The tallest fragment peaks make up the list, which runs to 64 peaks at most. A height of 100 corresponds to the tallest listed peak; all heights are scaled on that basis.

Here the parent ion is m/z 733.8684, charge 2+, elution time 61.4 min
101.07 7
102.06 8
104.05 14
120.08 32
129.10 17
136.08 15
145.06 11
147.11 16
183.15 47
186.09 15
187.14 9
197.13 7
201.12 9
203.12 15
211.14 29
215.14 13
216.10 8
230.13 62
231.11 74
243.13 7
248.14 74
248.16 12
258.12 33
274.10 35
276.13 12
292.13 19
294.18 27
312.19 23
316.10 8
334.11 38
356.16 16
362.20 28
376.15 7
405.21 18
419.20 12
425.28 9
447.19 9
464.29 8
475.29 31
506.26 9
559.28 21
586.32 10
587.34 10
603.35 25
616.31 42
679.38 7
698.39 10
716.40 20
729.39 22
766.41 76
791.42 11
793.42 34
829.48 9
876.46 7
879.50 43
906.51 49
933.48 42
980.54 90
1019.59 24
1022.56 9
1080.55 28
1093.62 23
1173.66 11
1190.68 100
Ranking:
1. SGEIFGFLGPNGSGK, probability 99%
Mods: none
Chemical formula: C66H99N17O21
Calculated monoisotopic mass: 1465.7201 Da
Precursor error: +1.4 ppm
Intensity explained: 18%
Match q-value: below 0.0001
Precursor neutral mass: 1465.722 Da
Order taken from the database: S1-G2, P10-G14
Labelled peaks: 102.06 [E immonium], 120.08 [F immonium], 129.10 [y1-H2O], 145.06 [b2], 147.11 [y1], 274.10 [b3], 559.28 [y6], 616.31 [y7], 729.39 [y8], 876.46 [y9], 933.48 [y10], 1080.55 [y11]
Probable second peptide in the scan: QFPLTLYQINTK [z=2] - 248.16 [y2], 276.13 [b2], 362.20 [y3], 475.29 [y4], 603.35 [y5], 766.41 [y6], 879.50 [y7], 980.54 [y8], 1093.62 [y9], 1190.68 [y10]

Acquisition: Comparative genomics of bovine digital dermatitis treponemes, human treponemes and a bovine gastrointestinal treponeme, supported by shotgun proteomics of the sequenced strains grown in routine culture. Proteomes were used to confirm expression of genes unique to bovine strains, such as the phosphate utilisation cluster and the mannuronic acid sugar pathway. Proteolysis: trypsin. Spectrometer: Q Exactive.